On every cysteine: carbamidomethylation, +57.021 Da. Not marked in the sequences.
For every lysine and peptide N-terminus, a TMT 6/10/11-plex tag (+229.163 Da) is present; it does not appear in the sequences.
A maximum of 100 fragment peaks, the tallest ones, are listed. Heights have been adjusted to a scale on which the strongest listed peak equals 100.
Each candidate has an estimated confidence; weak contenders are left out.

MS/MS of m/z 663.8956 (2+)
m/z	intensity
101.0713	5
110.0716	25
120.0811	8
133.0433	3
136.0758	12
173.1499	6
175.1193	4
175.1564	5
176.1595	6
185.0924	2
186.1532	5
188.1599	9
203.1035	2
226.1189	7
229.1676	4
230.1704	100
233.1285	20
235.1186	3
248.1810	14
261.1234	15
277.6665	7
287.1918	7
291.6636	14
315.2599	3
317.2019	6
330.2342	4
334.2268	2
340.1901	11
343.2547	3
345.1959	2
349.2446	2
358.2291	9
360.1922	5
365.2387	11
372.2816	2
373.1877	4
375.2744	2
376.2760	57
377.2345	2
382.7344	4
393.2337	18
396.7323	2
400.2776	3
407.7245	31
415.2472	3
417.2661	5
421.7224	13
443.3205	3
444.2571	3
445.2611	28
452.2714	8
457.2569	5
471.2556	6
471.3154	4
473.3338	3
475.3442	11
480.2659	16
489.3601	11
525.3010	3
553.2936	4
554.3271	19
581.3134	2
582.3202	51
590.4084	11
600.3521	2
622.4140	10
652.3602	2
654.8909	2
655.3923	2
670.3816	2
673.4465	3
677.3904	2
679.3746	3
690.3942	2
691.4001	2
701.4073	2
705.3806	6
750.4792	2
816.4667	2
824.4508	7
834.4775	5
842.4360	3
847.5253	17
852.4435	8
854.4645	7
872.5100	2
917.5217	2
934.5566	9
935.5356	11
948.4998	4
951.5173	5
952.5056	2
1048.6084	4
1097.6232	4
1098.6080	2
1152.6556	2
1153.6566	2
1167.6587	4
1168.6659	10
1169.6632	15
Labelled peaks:
376.2760  y1
475.3442  y2
622.4140  y3
750.4792  y4
847.5253  y5
934.5566  y6
393.2337  b1
480.2659  b2
705.3806  b4
852.4435  b5
951.5173  b6
917.5217  y6-NH3
365.2387  a1
452.2714  a2
824.4508  a5
654.8909  parent-H2O²⁺
373.1877  int. PQF
101.0713  Q immonium
120.0811  F immonium
136.0758  Y immonium
230.1704  tag ion
655.3923  parent-H2O²⁺ iso1
Candidates, best first:
1. YSPQFVK - confident, 99%
Modified residues: only the fixed ones; Monoisotopic mass: 1325.7749 Da; Matched intensity: 38%; Backbone bonds with an ion: 6 of 6; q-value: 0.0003; Source protein: Glycosyltransferase 8 domain-containing protein 1 (GLT8D1, Q68CQ7); Residues: 316-322; Species: Homo sapiens; Observed mass: 1325.777 Da
Another precursor seems to contribute: SQHPYVLTEDTLK (3+), giving b2 445.2611, y2 489.3601, b3 582.3202, y3 590.4084, b4 679.3746, y5 834.4775, b5 842.4360, y7 1048.6084

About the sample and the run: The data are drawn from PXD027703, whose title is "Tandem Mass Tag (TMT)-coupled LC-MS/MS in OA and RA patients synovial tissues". The sample was obtained from Homo sapiens. The sample: run type: fraction series; material: synovial tissue; mixed groups: rheumatoid arthritis pools and osteoarthritis pools; extract: high pH reversed-phase peptide fraction. The protease here was trypsin. Fragmentation was carried out by HCD, with Q Exactive as the instrument.